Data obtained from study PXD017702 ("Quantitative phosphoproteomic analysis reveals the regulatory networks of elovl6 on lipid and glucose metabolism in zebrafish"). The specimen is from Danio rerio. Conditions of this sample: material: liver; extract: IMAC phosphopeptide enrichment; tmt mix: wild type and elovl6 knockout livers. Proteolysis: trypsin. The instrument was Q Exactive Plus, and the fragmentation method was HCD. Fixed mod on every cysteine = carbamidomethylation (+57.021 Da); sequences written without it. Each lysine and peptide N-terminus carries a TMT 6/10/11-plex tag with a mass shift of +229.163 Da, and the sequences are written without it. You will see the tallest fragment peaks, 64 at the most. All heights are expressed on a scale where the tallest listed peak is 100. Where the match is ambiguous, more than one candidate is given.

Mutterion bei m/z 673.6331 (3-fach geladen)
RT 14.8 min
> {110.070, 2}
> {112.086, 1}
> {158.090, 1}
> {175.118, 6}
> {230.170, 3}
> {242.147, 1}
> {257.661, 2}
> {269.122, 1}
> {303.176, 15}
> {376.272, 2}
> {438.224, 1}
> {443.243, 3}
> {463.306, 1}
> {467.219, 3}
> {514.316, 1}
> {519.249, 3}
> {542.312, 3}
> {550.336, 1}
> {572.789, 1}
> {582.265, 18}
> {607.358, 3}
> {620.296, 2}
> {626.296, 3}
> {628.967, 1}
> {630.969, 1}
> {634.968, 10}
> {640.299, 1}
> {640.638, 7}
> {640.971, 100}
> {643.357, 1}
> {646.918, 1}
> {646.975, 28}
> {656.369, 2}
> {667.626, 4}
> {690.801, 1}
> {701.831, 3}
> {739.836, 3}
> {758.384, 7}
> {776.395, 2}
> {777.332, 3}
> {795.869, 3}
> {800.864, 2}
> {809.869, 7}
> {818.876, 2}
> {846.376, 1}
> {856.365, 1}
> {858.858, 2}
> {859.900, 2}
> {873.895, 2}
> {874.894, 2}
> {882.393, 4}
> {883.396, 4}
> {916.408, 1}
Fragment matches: y1 +R (175.118) | y2 +Q (303.176) | y4 +SE (519.249) | y6 +EE (777.332) | y7^2+ +R (467.219) | y9^2+ +TE (582.265) | y12^2+ +VTD (739.836) | b6 (856.365) | b13^2+ (858.858) | y1-NH3 (158.090) | y7-NH3 (916.408) | b3-H3PO4 (443.243) | b4-H3PO4 (542.312) | b5-H3PO4 (643.357) | b6-H3PO4 (758.384) | b9-H3PO4^2+ (572.789) | b11-H3PO4^2+ (701.831) | b13-H3PO4^2+ (809.869) | b14-H3PO4^2+ (873.895) | precursor-H3PO4^3+ (640.971) | precursor-H2O^3+ (667.626) | imm R-NH3 (112.086) | tag ion (230.170)
ID: S[+79.9663]GSVTDTEREESEQR
Assignment confidence: tentative
Other candidates: SGS[+79.9663]VTDTEREESEQR, tentative
The peaks do not settle the modification site.
Source protein: E3 ubiquitin-protein ligase HUWE1 isoform X1 (huwe1, A0AC58IK23)
Organism: Danio rerio
Precursor neutral mass: 2017.877 Da